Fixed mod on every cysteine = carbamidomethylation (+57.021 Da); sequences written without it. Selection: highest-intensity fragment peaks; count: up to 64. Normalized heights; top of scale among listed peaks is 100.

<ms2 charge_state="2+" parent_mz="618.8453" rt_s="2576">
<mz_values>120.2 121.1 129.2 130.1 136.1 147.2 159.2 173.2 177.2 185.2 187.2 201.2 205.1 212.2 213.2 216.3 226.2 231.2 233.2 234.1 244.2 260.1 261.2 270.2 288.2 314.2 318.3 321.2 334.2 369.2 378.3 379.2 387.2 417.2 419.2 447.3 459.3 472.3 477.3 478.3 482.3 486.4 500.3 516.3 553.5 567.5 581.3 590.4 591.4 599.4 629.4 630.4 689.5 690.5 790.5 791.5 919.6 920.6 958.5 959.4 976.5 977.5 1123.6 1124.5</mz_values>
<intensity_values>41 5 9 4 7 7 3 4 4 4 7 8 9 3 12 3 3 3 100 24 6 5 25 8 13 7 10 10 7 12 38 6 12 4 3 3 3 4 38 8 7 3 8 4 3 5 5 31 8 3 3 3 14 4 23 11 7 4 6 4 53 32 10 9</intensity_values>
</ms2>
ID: LFGETVVVASSK
Reliability: 0.99
Mods: none
Chemical formula: C56H93N13O18
Precursor error: -0.1 ppm
Bond coverage: 9 of 11
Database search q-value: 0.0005
From protein: Phosphoserine aminotransferase (serC, A0A444VUA8)
Residues: 112-123
Residues whose order the peaks leave open: V7-A9
Peak assignments: {"Imm-F": 120.2, "y1-H2O": 129.2, "y1": 147.2, "a2": 233.2, "y2": 234.1, "b2-NH3": 244.2, "b2": 261.2, "b3": 318.3, "y3": 321.2, "a4": 419.2, "b4": 447.3, "y6": 590.4, "y6 13C": 591.4, "b6-H2O": 629.4, "y7": 689.5, "y7 13C": 690.5, "y8": 790.5, "y8 13C": 791.5, "y9": 919.6, "y9 13C": 920.6, "y10-H2O": 958.5, "y10": 976.5, "y10 13C": 977.5, "y11": 1123.6, "y11 13C": 1124.5}

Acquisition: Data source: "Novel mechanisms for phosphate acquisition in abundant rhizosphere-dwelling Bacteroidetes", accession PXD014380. The sample material stems from Flavobacterium sp. 316. Sample conditions: strain: DSM2064 (UW101); treatment: phosphate replete; dose: 1.4 mM KH2PO4; medium: Minimal A medium with glucose. The enzyme used for digestion was trypsin. Data were collected on Orbitrap Fusion ETD. MS2 resolution: low (0.5 m/z tolerance).